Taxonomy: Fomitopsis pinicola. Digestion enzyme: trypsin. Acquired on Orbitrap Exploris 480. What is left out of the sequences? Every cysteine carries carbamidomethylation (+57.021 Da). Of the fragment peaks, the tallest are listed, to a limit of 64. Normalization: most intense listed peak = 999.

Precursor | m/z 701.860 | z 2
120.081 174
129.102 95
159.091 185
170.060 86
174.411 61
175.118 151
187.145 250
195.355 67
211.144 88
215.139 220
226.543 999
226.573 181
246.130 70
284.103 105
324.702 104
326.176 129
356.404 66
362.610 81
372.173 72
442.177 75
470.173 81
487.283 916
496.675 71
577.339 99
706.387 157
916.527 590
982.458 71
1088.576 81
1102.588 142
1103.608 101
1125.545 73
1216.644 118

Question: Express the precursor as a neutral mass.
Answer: Multiplying (m/z − 1.00728) by 2 gives a neutral mass of 1401.705 Da.

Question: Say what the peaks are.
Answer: immonium F 120.081 | immonium W 159.091 | y(1) 175.118 | b(2)-NH3 284.103 | b(4)-NH3 470.173 | y(5) 577.339 | y(6) 706.387 | y(8) 916.527 | y(10) 1102.588 | y(11) 1216.644

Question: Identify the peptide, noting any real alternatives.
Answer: WNGEPLEGFVVR, probability 0.99

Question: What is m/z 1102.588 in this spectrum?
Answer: The peak at m/z 1102.588 belongs to y(10), i.e. the last 10 residues (GEPLEGFVVR), charge 1+.

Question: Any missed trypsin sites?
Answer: No, none.

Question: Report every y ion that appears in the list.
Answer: y1, y5, y6, y8, y10 and y11.

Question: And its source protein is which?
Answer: tRNA ligase (FOMPIDRAFT_1111366, S8ESC6, Fomitopsis schrenkii), residues 300 to 311.